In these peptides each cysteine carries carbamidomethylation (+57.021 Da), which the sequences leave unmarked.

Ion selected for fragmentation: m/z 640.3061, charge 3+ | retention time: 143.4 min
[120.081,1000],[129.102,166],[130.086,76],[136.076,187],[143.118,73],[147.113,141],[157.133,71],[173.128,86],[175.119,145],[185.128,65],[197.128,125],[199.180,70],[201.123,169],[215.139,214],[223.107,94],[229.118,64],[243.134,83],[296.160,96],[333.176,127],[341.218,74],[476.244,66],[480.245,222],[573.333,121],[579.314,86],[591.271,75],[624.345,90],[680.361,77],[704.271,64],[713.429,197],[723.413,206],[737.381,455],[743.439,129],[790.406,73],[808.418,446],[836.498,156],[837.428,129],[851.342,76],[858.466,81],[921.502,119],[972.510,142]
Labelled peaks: 120.081 F immonium, 129.102 y1-H2O, 130.086 y1-NH3, 147.113 y1, 157.133 IA-CO internal, 173.128 TV-CO internal, 185.128 IA internal, 201.123 TV internal, 333.176 y3, 480.245 y4, 579.314 y5, 680.361 y6, 704.271 b7, 737.381 y7, 790.406 y8-H2O, 808.418 y8, 851.342 b8, 921.502 y9
Best candidate: VSTEN(+0.98)GDFFIAGTVFGEK (90%)
Elemental formula: C87H127N19O30
Error: -1.6 ppm
Share of listed intensity explained: 57%
Neutral mass: 1917.896 Da
Order not fixed by the main ion series: V1-D7, G16-E17

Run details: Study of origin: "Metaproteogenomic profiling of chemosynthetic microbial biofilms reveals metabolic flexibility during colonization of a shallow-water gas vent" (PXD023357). The sample: organism: microbial mat metagenome (Epsilon- and Gammaproteobacteria); material: filamentous microbial biofilm; setting: shallow-water marine gas vent, about 3 m depth; extract: total protein, Laemmli buffer and urea, in-gel trypsin digest; method: label-free nanoLC-MS/MS, C18, Q Exactive HF, data-dependent acquisition. Protease: trypsin.